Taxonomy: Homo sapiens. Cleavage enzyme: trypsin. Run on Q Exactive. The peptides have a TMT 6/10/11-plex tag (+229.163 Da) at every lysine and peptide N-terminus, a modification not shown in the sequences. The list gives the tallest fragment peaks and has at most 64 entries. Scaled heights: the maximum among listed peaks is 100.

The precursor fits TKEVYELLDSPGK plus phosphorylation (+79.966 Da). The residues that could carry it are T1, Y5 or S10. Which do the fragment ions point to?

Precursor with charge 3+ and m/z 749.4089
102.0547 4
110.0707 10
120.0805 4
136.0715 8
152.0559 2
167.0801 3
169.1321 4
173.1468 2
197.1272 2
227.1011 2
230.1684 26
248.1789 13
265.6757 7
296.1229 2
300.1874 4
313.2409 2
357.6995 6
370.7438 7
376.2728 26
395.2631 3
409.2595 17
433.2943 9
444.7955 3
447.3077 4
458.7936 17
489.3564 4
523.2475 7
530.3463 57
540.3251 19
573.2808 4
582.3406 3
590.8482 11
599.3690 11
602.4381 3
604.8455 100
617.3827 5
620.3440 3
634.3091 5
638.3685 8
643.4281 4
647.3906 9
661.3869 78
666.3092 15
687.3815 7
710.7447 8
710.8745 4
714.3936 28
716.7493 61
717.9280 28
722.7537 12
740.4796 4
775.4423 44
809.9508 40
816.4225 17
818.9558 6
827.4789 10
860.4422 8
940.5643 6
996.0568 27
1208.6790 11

The modification lies on S10, hence TKEVYELLDS(ph)PGK. Placement on S10 fits b6^2 at 604.8455, b7^2 at 661.3869 and b9^2 at 775.4423; placement on Y5 does not. The signal assigned to b6^2 at 604.8455, b7^2 at 661.3869 and b9^2 at 775.4423 is compatible with S10 and not with T1.

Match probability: 99%
Peak labels:
102.0547  Imm-E
230.1684  whole tag
265.6757  y3^2
300.1874  y4-H3PO4^2
357.6995  y5-H3PO4^2
376.2728  y1
409.2595  b3^2
433.2943  y2
458.7936  b4^2
530.3463  y3
540.3251  b5^2
599.3690  y4-H3PO4
604.8455  b6^2
661.3869  b7^2
714.3936  y5-H3PO4
716.7493  parent-H3PO4^3
717.9280  b8^2
775.4423  b9^2
809.9508  b10-H3PO4^2
827.4789  y6-H3PO4
940.5643  y7-H3PO4
1208.6790  b6